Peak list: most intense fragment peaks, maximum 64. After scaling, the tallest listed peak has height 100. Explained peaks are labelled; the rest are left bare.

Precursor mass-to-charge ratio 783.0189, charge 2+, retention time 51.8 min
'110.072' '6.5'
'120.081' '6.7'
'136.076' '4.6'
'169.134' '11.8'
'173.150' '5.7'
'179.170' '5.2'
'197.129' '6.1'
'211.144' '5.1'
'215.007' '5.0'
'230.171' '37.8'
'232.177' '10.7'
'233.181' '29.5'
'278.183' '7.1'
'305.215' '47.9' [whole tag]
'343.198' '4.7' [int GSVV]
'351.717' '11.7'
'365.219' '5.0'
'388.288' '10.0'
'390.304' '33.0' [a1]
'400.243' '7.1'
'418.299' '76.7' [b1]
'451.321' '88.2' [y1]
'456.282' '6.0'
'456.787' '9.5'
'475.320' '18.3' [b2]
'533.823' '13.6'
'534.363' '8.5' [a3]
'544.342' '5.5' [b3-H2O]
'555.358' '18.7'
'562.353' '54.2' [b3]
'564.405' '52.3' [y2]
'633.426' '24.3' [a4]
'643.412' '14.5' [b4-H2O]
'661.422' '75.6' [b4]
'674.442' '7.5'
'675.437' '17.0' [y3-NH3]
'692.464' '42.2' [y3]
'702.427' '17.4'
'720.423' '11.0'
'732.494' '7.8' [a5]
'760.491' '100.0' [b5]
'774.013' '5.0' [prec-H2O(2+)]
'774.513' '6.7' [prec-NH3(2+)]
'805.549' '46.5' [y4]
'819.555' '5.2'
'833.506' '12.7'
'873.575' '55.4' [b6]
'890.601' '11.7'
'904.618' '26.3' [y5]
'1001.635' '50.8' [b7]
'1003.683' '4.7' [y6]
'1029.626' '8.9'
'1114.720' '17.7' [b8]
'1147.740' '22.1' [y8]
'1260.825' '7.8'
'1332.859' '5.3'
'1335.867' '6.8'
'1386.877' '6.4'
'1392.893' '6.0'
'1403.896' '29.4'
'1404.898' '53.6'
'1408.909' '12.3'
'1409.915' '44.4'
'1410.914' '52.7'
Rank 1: [+304.2071]-LGSVVLQLK[+304.2071]
Probability correct: 99%
Mods: a TMTpro tag on the N-terminus and a TMTpro tag on K9
Molecular formula: C60[13C]14H131N13[15N]4O18
Calculated monoisotopic mass: 1564.0209 Da
Explained intensity: 63%
Backbone bonds with an ion: 8 of 8
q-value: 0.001
Source protein: ATP-dependent RNA helicase DHX15 (DHX15, O43143)
Residues: 507-515
Taxon: Homo sapiens
Residues whose order the peaks leave open: none

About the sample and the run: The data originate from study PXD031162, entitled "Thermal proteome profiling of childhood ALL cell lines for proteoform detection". Material from Homo sapiens was analysed. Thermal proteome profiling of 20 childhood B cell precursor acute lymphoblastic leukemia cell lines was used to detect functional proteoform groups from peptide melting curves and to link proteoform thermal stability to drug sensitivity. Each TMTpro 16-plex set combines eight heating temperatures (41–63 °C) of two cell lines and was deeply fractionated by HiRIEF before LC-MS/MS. Sample conditions: material: cells; health: childhood B cell precursor acute lymphoblastic leukemia; extract: soluble protein after heat treatment; fraction: 56. Digestion: trypsin. The instrument in this experiment was Q Exactive HF; ions were fragmented by HCD.